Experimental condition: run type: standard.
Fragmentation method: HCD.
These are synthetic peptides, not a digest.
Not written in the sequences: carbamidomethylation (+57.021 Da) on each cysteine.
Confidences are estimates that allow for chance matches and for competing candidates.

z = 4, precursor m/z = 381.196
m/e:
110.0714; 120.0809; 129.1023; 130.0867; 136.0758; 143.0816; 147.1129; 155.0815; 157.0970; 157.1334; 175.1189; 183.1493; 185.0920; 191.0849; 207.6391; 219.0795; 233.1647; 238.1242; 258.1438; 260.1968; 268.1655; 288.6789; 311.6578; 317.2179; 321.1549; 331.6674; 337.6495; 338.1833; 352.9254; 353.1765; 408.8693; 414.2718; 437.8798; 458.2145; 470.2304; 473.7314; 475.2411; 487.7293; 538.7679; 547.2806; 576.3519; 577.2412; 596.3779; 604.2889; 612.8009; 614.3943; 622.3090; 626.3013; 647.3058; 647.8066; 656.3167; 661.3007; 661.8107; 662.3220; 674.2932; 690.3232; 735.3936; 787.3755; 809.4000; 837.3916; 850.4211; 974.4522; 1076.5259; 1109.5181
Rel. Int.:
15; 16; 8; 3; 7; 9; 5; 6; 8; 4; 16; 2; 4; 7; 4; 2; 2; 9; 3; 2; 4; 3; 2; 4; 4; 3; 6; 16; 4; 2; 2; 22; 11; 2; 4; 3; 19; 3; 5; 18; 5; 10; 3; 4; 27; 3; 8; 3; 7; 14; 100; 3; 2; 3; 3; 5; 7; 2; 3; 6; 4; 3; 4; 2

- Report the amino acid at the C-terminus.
  Arginine, R.

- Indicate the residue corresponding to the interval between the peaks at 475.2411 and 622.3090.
  For a gap of 147.0679, the match is phenylalanine (F), with residue mass 147.0684.

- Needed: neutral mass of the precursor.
  The m/z less the proton mass (1.00728), all multiplied by 4, is 1520.755 Da.

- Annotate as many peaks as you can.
  175.1189 -> y1+ +R, 338.1833 -> y2+ +Y, 475.2411 -> y3+ +H, 238.1242 -> y3++, 622.3090 -> y4+ +F, 311.6578 -> y4++, 735.3936 -> y5+ +L, 850.4211 -> y6+ +D, 547.2806 -> y8++ +SR, 612.8009 -> y9++ +M, 408.8693 -> y9+++, 656.3167 -> y10++ +S, 437.8798 -> y10+++, 470.2304 -> y11+++ +P, 352.9254 -> y11++++, 787.3755 -> b7+, 321.1549 -> y2-NH3+, 458.2145 -> y3-NH3+, 1076.5259 -> y8-NH3+, 538.7679 -> y8-NH3++, 604.2889 -> y9-NH3++, 647.3058 -> y10-H2O++, 647.8066 -> y10-NH3++, 183.1493 -> a2+, 157.0970 -> internal PS-CO, 185.0920 -> internal PS, 191.0849 -> internal SM-CO, 219.0795 -> internal SM, 674.2932 -> internal PSMSRD, 110.0714 -> Imm-H, 120.0809 -> Imm-F, 136.0758 -> Imm-Y, 353.1765 -> y11++++ isotope

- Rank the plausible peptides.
  LPSMSRDLFHYR
Probability correct: 99%